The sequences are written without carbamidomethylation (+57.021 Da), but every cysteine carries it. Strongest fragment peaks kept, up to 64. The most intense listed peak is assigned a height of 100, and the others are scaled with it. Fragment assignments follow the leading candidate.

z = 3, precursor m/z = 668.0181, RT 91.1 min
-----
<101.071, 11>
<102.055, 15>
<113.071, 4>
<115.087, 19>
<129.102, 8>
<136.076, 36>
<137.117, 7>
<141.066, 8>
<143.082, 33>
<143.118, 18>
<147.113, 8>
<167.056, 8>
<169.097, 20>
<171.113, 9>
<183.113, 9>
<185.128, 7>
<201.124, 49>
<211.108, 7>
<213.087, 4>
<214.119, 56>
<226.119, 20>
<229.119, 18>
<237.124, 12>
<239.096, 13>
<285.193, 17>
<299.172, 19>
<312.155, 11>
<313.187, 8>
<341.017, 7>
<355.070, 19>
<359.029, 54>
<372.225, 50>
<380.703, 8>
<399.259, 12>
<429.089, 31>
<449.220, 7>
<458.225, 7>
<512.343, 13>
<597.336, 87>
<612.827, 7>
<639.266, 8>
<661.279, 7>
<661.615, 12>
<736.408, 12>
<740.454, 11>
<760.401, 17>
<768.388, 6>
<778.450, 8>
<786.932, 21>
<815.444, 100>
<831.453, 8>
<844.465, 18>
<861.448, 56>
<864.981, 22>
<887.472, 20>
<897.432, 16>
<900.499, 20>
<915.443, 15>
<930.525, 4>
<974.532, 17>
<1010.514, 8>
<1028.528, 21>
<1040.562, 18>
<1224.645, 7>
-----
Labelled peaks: 101.071 -> immonium Q, 102.055 -> a1, 129.102 -> y1-H2O, 136.076 -> immonium Y, 147.113 -> y1, 201.124 -> a2, 211.108 -> b2-H2O, 226.119 -> int. PQ, 229.119 -> b2, 299.172 -> y5++, 312.155 -> b3-H2O, 372.225 -> y3, 380.703 -> y6++, 449.220 -> b8-H2O++, 458.225 -> b8++, 597.336 -> y5, 612.827 -> b11-H2O++, 760.401 -> y6, 768.388 -> b7-H2O, 861.448 -> y7, 887.472 -> y15++, 897.432 -> b8-H2O, 915.443 -> b8, 974.532 -> y8, 1010.514 -> b9-H2O, 1028.528 -> b9, 1224.645 -> b11-H2O
Leading candidate: EVTEAKQELITYPQPQK (0.90)
Molecular formula: C89H144N22O30; Backbone bonds with an ion: 8 of 16; Organism: Homo sapiens; Precursor neutral mass: 2001.032 Da; Order not shown by the fragments: E1-V2, T3-E8, P13-Q14, P15-Q16

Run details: Sampled organism(s): Homo sapiens. Recorded for this sample: material: cells; strain: 143B.TK- and its rho0 derivative (mixed); method: SILAC labelling, Q Exactive; silac mix: rho0 cells versus parental 143B.TK- cells. Enzymatic digestion was performed using trypsin. Fragmentation: HCD.